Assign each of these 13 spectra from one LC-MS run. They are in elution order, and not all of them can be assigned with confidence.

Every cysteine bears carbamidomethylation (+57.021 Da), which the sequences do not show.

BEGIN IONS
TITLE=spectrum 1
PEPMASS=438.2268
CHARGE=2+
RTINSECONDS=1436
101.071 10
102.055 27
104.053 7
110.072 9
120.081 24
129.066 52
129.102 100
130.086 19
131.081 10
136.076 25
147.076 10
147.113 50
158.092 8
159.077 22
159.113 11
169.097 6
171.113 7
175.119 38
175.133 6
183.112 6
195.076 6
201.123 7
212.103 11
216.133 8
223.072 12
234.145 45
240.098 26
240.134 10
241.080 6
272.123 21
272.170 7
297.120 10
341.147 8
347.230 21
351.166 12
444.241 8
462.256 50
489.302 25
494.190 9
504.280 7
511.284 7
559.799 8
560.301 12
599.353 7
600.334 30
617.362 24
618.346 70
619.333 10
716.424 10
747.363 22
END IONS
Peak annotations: no ion series assigned
Proposed peptide: no confident match

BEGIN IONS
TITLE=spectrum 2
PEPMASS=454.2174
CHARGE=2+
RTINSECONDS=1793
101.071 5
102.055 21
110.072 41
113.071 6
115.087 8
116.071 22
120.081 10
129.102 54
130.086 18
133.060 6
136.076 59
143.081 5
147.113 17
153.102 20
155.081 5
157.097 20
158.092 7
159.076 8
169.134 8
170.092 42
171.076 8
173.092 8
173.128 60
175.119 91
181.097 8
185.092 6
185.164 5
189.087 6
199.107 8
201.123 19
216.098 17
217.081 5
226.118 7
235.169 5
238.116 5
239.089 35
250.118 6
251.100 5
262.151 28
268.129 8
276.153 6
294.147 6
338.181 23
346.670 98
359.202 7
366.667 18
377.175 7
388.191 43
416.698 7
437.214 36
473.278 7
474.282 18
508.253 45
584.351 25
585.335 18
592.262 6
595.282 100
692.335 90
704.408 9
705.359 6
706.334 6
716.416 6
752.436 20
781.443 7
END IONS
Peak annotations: y1 = 175.119, y3 = 437.214, y4 = 508.253, y5 = 595.282, y6 = 692.335, y6++ = 346.670, b3 = 216.098, y1-NH3 = 158.092, y7-H2O++ = 388.191, y8-H2O++ = 416.698, int PS-CO = 157.097, int GT = 159.076, int TP-H2O = 181.097, int PS = 185.092, int TP = 199.107, immonium F = 120.081
Proposed peptide: GGTPSAFDR (80%)

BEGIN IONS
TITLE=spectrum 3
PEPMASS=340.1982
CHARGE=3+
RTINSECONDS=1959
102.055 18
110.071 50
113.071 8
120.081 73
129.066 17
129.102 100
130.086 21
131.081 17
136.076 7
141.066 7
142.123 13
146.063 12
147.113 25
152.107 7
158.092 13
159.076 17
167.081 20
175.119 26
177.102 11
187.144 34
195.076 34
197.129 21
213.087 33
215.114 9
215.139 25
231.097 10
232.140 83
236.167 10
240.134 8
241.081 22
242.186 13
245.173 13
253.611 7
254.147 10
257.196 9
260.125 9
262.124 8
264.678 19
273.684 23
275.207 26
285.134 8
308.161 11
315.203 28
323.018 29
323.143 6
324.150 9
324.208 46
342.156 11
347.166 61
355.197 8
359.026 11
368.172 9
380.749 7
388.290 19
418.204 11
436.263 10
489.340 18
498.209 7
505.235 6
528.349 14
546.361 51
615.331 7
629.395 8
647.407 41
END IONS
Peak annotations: no ion series assigned
Proposed peptide: unassigned

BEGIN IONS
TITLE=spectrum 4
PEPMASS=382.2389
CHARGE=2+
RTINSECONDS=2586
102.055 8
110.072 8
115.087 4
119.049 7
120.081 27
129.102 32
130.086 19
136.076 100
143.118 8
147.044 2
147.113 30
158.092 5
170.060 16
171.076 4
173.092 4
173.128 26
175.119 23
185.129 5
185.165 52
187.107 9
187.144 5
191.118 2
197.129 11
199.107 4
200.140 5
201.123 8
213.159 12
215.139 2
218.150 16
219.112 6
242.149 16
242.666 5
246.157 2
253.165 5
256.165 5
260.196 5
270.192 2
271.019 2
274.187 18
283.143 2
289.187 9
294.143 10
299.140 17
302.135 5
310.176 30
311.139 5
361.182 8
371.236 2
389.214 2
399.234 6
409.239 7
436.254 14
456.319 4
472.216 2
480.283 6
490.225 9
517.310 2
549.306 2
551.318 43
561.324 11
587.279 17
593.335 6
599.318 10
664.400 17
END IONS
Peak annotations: y1 = 147.113, y2 = 310.176, y4 = 480.283, y5 = 551.318, y6 = 664.400, b2 = 213.159, y1-H2O = 129.102, y1-NH3 = 130.086, a2 = 185.165, int LA = 185.129, int AAV = 242.149, int LAA = 256.165, immonium Y = 136.076
Proposed peptide: VLAAVYK (95%)

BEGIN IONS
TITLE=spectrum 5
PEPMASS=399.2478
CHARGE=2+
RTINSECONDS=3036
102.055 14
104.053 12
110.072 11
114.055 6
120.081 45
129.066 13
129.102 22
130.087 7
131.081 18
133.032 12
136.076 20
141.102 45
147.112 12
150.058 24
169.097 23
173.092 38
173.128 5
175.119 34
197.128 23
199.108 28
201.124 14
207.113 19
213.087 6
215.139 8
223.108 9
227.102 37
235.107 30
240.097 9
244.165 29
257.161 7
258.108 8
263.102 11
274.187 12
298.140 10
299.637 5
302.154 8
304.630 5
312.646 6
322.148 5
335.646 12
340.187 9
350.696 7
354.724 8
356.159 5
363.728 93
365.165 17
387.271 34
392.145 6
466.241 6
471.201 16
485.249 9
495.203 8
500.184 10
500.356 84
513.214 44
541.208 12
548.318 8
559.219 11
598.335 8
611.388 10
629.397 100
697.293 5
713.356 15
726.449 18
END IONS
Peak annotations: y1 = 175.119, y2 = 274.187, y3 = 387.271, y4 = 500.356, y5 = 629.397, y6 = 726.449, y6++ = 363.728, b2 = 169.097, b3 = 298.140, y2-NH3 = 257.161, y5-H2O = 611.388, y6-H2O++ = 354.724, a2 = 141.102, int PEI = 340.187, immonium E = 102.055
Proposed peptide: APEIIVR (95%)

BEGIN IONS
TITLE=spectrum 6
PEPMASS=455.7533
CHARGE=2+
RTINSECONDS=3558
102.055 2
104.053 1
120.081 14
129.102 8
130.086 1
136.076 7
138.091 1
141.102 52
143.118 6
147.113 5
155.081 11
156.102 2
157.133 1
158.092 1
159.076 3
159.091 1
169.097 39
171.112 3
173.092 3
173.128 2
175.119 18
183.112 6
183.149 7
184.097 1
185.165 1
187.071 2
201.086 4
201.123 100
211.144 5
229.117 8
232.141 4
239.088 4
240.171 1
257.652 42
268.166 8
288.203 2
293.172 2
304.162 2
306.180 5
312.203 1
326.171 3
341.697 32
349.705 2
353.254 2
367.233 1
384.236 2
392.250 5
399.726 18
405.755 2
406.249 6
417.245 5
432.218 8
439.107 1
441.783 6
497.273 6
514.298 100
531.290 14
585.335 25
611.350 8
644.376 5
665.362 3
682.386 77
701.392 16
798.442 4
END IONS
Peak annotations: y1 = 175.119, y2 = 304.162, y3 = 417.245, y4 = 514.298, y4++ = 257.652, y5 = 585.335, y5++ = 293.172, y6 = 682.386, y6++ = 341.697, b2 = 229.117, b3 = 326.171, y1-NH3 = 158.092, y4-NH3 = 497.273, y6-NH3 = 665.362, a2 = 201.123, int PA-CO = 141.102, int PA = 169.097, int LP-CO = 183.149, int LP = 211.144, immonium E = 102.055
Proposed peptide: DLPAPIER (90%)

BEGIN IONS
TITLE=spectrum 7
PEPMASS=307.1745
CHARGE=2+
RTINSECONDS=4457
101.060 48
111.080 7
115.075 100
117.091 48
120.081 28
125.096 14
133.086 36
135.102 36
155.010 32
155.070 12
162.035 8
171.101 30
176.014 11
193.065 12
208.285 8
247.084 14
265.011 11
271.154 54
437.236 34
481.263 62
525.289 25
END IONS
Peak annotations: no ion series assigned
Proposed peptide: no confident match

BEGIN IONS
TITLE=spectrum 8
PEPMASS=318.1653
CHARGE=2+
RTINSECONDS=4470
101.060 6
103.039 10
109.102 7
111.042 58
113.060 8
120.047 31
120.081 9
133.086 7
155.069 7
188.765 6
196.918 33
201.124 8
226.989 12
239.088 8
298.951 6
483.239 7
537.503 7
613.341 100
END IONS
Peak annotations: no ion series assigned
Proposed peptide: unassigned

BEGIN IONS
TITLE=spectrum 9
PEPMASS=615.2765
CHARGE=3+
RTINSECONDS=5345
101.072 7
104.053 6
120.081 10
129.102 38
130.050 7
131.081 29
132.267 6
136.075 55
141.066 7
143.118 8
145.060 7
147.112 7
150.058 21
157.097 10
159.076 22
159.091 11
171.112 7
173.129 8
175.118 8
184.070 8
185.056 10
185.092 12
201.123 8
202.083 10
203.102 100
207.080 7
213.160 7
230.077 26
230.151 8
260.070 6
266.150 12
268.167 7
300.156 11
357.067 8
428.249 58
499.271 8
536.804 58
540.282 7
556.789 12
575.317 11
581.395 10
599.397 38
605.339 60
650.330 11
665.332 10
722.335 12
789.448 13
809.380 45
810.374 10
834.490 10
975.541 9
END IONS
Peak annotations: y1 = 175.118, y5 = 605.339, y7 = 834.490, y8++ = 499.271, y9++ = 556.789, b2 = 230.077, a2 = 202.083, immonium Y = 136.075, immonium W = 159.091
Proposed peptide: NDNDSWDYTKPYLGR (75%)

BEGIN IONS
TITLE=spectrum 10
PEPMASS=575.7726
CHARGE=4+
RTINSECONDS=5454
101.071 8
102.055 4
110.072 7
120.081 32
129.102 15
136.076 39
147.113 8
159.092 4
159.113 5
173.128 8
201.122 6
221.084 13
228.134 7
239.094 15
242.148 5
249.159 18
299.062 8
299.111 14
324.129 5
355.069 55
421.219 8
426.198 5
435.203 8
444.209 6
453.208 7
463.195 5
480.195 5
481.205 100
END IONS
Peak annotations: no ion series assigned
Proposed peptide: none found

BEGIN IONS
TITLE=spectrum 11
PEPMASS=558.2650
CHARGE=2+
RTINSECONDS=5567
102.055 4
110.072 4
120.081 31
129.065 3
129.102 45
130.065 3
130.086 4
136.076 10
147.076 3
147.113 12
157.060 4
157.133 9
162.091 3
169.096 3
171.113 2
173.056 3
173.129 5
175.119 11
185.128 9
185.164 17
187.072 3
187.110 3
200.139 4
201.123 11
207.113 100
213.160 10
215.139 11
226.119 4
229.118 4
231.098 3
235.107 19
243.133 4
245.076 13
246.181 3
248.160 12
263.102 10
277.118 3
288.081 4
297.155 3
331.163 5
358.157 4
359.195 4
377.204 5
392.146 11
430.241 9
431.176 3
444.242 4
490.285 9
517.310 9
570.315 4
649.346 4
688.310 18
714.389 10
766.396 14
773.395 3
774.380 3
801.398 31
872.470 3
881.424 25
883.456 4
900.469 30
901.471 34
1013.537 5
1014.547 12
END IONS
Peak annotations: y1 = 147.113, y2 = 248.160, y3 = 377.204, y4 = 490.285, y6 = 766.396, y7 = 881.424, b2 = 235.107, y1-H2O = 129.102, y1-NH3 = 130.086, y3-H2O = 359.195, a2 = 207.113, int DFE = 392.146, immonium E = 102.055, immonium F = 120.081
Proposed peptide: SFDFEIETK (90%)

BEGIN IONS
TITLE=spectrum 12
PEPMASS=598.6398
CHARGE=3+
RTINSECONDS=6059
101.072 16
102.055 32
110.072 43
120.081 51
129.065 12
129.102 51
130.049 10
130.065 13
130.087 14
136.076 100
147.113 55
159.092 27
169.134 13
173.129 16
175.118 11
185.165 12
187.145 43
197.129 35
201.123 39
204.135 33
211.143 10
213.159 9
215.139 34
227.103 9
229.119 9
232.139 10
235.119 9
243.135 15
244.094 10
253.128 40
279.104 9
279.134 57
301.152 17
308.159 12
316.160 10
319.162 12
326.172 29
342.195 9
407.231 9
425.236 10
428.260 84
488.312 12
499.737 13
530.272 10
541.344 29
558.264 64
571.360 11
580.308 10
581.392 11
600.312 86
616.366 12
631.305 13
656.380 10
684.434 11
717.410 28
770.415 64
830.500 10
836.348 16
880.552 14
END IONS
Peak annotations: no ion series assigned
Proposed peptide: unassigned

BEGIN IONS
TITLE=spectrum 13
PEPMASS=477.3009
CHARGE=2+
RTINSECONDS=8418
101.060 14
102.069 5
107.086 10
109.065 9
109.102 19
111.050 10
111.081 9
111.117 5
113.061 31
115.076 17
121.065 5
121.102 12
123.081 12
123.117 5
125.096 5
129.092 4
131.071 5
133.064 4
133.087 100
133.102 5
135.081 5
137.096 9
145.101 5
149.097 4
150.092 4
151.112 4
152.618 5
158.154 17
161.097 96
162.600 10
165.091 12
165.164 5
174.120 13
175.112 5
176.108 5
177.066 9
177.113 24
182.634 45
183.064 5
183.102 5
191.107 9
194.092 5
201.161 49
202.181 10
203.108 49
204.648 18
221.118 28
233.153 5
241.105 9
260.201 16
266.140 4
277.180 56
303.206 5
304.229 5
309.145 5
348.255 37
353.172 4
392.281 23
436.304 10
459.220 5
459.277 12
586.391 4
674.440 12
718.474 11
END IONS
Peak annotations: no ion series assigned
Proposed peptide: unknown

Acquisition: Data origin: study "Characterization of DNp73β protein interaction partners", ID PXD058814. The biological source of the sample is Homo sapiens. The study characterises the protein interaction partners of the p73 isoform DNp73beta. Saos-2 osteosarcoma cells were transduced with adenoviral vectors expressing DNp73beta, and co-immunoprecipitates were analysed by LC-MS/MS against control pull-downs, in two separate measurement batches. Protease: trypsin. Which instrument and fragmentation? Q Exactive HF and HCD.